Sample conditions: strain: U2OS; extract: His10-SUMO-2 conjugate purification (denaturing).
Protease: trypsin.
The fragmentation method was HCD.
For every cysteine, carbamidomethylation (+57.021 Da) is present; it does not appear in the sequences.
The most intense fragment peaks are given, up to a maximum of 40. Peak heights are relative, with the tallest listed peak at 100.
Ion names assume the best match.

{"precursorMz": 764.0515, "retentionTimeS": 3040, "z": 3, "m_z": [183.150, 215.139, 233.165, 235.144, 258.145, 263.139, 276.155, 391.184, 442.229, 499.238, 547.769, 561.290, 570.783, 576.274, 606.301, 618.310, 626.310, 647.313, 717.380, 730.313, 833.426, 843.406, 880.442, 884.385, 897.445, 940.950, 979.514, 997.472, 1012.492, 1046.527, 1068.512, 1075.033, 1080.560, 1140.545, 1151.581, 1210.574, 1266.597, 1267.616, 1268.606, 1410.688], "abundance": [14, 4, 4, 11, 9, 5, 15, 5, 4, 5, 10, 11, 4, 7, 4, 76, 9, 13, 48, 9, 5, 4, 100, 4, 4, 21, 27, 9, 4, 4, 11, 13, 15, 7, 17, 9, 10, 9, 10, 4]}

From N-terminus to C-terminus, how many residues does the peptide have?
It has 22 residues.

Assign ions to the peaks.
235.144 VY-CO internal, 258.145 y2-H2O, 263.139 VY internal, 276.155 y2, 391.184 y3, 561.290 y5, 618.310 y6, 626.310 b7, 647.313 b13-H2O 2+, 717.380 y7, 880.442 y8, 897.445 y16 2+, 940.950 y17 2+, 979.514 y9, 1080.560 y10, 1151.581 y11, 1210.574 b12, 1266.597 y12, 1410.688 b14

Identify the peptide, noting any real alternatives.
{"AAGPISERNQDATVYVGGLDEK": "very high, 99%"}

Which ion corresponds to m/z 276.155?
m/z 276.155 corresponds to y2, i.e. the last 2 residues (EK), charge 1+.

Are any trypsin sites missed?
1 found, after R8.